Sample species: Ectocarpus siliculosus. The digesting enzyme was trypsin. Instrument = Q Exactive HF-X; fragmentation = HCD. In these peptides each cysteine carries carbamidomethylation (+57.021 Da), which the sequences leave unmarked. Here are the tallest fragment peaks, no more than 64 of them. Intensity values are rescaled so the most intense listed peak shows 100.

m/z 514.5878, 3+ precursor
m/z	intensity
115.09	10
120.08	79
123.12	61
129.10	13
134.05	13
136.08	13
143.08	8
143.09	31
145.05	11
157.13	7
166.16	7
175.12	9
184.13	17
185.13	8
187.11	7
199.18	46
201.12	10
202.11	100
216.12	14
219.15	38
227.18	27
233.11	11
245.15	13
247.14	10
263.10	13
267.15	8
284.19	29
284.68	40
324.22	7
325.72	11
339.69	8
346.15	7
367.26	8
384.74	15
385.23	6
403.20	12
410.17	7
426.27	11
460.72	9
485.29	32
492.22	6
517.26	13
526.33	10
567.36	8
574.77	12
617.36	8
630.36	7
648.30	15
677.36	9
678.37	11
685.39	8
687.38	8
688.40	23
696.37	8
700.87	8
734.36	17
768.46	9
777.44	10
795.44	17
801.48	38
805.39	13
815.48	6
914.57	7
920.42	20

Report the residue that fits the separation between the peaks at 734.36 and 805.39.
For a gap of 71.03, the match is alanine (A), with residue mass 71.04.

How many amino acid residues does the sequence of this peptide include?
Residue count: 14.

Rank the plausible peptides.
1) VFFDIDAGGKEMGR (confident)

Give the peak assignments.
mz,ion
120.08,immonium F
175.12,y1
219.15,a2
247.14,b2
346.15,y3-NH3
403.20,y8++
410.17,int(FFD)
460.72,y9++
492.22,y4
517.26,y10++
574.77,y11++
648.30,y12++
734.36,y7
805.39,y8
920.42,y9